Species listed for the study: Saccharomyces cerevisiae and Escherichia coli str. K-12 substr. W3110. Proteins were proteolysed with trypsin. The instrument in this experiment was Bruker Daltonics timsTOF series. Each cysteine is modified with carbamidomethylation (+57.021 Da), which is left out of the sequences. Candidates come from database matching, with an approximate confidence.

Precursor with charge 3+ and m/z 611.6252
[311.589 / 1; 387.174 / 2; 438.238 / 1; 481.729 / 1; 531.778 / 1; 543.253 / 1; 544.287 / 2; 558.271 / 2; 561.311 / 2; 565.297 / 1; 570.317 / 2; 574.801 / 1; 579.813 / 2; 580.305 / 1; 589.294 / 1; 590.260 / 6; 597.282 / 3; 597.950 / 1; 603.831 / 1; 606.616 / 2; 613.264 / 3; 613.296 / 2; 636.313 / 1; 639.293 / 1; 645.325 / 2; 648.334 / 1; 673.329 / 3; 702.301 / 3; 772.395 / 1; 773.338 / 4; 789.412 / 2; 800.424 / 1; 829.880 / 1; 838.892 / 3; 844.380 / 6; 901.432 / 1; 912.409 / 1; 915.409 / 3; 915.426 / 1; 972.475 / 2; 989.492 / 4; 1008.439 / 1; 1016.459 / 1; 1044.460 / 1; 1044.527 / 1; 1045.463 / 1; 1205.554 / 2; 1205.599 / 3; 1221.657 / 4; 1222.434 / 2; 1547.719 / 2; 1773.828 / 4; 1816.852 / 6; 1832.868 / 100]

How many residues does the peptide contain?
A total of 16 residues.

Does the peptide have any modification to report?
No modifications to list.

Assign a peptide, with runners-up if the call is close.
REEESAAAAEVEERTR
Chance of being right: 99%

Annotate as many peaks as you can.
{"561.311": "y_4", "789.412": "y_6", "989.492": "y_8", "645.325": "y_12(2+)", "1547.719": "y_14", "838.892": "y_15(2+)", "702.301": "b_6", "773.338": "b_7", "387.174": "b_7(2+)", "844.380": "b_8", "915.409": "b_9", "1044.460": "b_10", "829.880": "b_15(2+)", "544.287": "y_4-NH3", "673.329": "y_5-NH3", "772.395": "y_6-NH3", "901.432": "y_7-NH3", "972.475": "y_8-NH3", "636.313": "y_12-H2O(2+)", "613.264": "b_5-H2O", "1016.459": "a_10", "1832.868": "precursor", "1045.463": "b_10 M+1"}

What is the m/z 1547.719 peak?
The ion observed at m/z 1547.719 is y_14. It represents the last 14 residues (EESAAAAEVEERTR), charge 1+.

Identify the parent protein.
DNA-binding protein H-NS (hns, P0ACG0, Escherichia coli), residues 41 to 56.

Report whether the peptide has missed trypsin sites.
Yes, 2: after R1 and R14.

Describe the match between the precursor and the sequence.
Calc. m/z 611.6293, error -6.7 ppm.